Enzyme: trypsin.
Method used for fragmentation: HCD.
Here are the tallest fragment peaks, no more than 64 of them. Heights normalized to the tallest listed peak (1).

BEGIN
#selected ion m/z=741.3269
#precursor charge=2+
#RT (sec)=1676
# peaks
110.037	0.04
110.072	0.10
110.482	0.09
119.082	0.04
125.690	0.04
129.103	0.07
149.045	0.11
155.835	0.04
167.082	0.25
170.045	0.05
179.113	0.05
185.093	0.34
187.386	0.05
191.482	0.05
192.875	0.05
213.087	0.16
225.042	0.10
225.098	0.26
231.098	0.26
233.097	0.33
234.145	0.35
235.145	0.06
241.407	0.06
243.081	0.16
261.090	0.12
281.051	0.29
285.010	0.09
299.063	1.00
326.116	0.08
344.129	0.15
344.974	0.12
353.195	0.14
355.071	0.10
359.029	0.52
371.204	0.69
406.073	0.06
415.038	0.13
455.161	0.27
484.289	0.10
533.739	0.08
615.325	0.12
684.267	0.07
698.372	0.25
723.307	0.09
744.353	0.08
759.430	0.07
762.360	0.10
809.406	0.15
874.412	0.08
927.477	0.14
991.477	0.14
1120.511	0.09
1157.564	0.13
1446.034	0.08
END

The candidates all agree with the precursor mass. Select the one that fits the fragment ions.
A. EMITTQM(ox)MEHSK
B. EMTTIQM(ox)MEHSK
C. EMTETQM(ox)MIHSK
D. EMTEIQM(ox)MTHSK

Candidate C, EMTETQM(ox)MIHSK. Matched b and y ion counts: 3 for A, 4 for B, 8 for C and 5 for D.

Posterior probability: 0.95
Identified fragments:
* 110.07 = imm H
* 129.10 = y1-H2O
* 233.10 = a2
* 234.15 = y2
* 243.08 = b2-H2O
* 261.09 = b2
* 344.13 = b3-H2O
* 353.20 = y3-H2O
* 371.20 = y3
* 484.29 = y4
* 615.33 = y5
* 744.35 = y6-H2O
* 762.36 = y6
* 927.48 = y8-CH4SO
* 991.48 = y8
* 1120.51 = y9
* 1157.56 = y10-CH4SO